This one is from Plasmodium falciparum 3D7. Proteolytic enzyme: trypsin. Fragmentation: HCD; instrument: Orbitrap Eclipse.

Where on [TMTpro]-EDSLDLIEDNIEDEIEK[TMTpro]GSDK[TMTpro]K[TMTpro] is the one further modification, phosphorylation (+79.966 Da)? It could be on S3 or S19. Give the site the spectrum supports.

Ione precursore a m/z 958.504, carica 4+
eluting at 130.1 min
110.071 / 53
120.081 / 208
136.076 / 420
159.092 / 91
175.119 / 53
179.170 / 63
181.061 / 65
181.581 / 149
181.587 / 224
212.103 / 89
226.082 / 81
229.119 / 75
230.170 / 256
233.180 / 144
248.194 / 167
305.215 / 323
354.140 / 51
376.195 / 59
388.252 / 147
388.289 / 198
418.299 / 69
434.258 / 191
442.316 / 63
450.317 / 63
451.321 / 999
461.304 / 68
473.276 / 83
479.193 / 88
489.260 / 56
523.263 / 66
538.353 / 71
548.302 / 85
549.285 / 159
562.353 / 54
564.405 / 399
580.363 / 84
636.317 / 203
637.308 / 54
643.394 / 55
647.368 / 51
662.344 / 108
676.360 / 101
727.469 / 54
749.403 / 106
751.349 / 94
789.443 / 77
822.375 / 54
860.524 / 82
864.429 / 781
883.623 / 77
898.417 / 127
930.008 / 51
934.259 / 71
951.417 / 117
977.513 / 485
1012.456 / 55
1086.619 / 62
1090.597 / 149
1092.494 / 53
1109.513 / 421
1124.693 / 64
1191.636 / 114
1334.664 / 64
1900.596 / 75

Looking at b3 at 636.317, b5 at 864.429 and b6 at 977.513, the match is with S19, not with S3. With the modification at S19, the peptide reads [TMTpro]-EDSLDLIEDNIEDEIEK[TMTpro]GS[Phospho]DK[TMTpro]K[TMTpro].

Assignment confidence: 99%
Ion assignments:
y1 451.321
y2 883.623
y2 2+ 442.316
b1 434.258
b2 549.285
b3 636.317
b4 749.403
b5 864.429
b6 977.513
b7 1090.597
b9 1334.664
y5-H3PO4 1124.693
y11-H3PO4 2+ 1086.619
tag ion 305.215